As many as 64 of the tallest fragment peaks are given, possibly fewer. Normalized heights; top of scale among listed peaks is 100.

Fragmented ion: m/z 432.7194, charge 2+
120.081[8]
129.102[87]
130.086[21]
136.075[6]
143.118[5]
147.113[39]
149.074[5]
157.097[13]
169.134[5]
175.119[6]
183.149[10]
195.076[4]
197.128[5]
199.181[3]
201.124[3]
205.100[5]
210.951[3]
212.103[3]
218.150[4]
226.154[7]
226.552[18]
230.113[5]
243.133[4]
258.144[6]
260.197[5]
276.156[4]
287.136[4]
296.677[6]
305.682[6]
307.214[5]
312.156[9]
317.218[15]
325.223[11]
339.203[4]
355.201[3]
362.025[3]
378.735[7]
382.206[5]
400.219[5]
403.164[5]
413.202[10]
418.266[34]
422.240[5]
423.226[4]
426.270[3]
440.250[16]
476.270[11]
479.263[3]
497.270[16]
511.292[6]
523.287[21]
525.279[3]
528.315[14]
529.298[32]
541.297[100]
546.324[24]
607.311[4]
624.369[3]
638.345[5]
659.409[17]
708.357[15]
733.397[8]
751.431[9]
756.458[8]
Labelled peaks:
* 129.102 = y1-H2O
* 130.086 = y1-NH3
* 147.113 = y1
* 201.124 = y2-NH3
* 218.150 = y2
* 733.397 = y6
Candidates: {"MC[+57.0215]ELIAK": "35%", "other": "65%"}

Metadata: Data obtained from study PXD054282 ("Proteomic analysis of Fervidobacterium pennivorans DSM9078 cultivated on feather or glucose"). The origin of the sample is Fervidobacterium pennivorans DSM 9078. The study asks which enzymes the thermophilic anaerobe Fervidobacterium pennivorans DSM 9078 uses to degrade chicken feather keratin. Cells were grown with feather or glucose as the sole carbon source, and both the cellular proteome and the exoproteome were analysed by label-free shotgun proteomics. Sample conditions: strain: DSM 9078; genome: CP003260. The digestion used trypsin. Acquisition instrument: Orbitrap Exploris 480.